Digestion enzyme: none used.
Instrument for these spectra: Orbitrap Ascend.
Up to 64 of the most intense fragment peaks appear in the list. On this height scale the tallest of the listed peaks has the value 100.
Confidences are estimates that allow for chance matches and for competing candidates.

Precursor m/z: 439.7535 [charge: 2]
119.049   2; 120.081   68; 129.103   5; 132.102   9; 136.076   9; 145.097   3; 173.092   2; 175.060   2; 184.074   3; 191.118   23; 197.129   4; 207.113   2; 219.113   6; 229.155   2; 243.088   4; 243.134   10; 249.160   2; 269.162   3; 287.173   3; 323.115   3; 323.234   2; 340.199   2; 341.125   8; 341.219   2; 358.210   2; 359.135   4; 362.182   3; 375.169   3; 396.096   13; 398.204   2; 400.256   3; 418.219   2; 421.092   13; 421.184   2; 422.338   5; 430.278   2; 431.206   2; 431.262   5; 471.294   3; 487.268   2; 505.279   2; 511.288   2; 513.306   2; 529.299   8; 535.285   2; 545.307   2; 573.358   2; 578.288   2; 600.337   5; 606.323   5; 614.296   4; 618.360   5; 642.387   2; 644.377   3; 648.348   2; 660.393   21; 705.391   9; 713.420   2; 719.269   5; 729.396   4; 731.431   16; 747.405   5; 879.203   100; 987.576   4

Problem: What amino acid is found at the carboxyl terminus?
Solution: L/I (leucine or isoleucine).

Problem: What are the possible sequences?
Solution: FASKALEL - confident

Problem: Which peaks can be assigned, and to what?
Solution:
- F immonium, 120.081
- y1, 132.102
- a2, 191.118
- b2, 219.113
- y2-H2O, 243.134
- internal ASK-H2O, 269.162
- internal ASK, 287.173
- internal ASKA, 358.210
- internal SKAL, 400.256
- b5-H2O, 487.268
- b5, 505.279
- y5, 573.358
- b6, 618.360
- y6-H2O, 642.387
- y6, 660.393
- y7-H2O, 713.420
- b7-H2O, 729.396
- y7, 731.431
- b7, 747.405

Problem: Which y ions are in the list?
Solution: y1, y5, y6 and y7.

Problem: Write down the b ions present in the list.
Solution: b2, b5, b6 and b7.

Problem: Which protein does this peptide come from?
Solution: Protein TANC1 (TANC1, Q9C0D5), residues 1358 to 1365.